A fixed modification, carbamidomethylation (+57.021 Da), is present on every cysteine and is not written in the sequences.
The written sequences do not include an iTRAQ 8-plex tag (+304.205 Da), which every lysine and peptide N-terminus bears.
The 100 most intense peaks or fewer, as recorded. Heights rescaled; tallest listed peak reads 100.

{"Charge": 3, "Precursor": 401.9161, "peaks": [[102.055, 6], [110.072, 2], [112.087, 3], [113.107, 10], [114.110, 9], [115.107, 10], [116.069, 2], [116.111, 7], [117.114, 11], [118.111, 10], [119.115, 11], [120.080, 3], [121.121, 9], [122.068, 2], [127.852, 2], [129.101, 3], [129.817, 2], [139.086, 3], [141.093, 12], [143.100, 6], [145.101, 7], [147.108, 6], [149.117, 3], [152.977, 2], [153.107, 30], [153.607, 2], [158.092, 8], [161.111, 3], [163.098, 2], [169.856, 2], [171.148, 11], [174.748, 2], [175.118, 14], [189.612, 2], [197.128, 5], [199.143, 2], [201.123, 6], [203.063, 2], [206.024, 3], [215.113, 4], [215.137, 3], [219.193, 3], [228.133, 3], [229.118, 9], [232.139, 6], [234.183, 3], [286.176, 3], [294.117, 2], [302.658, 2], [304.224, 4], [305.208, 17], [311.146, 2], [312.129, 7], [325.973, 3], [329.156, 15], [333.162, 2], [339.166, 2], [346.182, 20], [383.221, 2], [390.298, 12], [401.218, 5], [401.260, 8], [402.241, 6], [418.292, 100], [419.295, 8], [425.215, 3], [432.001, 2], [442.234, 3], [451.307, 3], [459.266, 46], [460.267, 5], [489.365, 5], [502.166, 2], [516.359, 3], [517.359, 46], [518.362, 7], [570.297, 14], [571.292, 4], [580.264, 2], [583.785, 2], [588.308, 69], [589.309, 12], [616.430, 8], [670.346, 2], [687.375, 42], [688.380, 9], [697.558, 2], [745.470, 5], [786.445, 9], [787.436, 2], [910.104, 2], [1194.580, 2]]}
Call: IVVELNGR [confident, 99%]
Cleavages seen: 7 of 7
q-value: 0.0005
From protein: 40S ribosomal protein S15a (PHATRDRAFT_23691, B7GCP9)
Position in protein: 61-68
Order not shown by the fragments: none
Explained peaks:
y1+ 175.118
y2+ 232.139
y3+ 346.182
y4+ 459.266
y5+ 588.308
y6+ 687.375
y7+ 786.445
b1+ 418.292
b2+ 517.359
b3+ 616.430
b4+ 745.470
y1-NH3+ 158.092
y2-NH3+ 215.113
y3-NH3+ 329.156
y4-NH3+ 442.234
y5-H2O+ 570.297
y6-NH3+ 670.346
a1+ 390.298
a2+ 489.365
int VV-CO 171.148
int VV 199.143
int VE-CO 201.123
int LN 228.133
int VE 229.118
imm E 102.055
imm R-NH3 112.087
reporter ion 113.107
reporter ion 114.110
reporter ion 115.107
reporter ion 116.111
reporter ion 117.114
reporter ion 118.111
reporter ion 119.115
reporter ion 121.121
b1+ 13C 419.295
y4+ 13C 460.267
b2+ 13C 518.362
y5+ 13C 589.309
y6+ 13C 688.380

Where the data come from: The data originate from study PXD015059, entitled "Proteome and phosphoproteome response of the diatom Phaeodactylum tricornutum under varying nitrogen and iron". organism=Phaeodactylum tricornutum. Digestion enzyme: trypsin. MS instrument: LTQ Orbitrap Velos.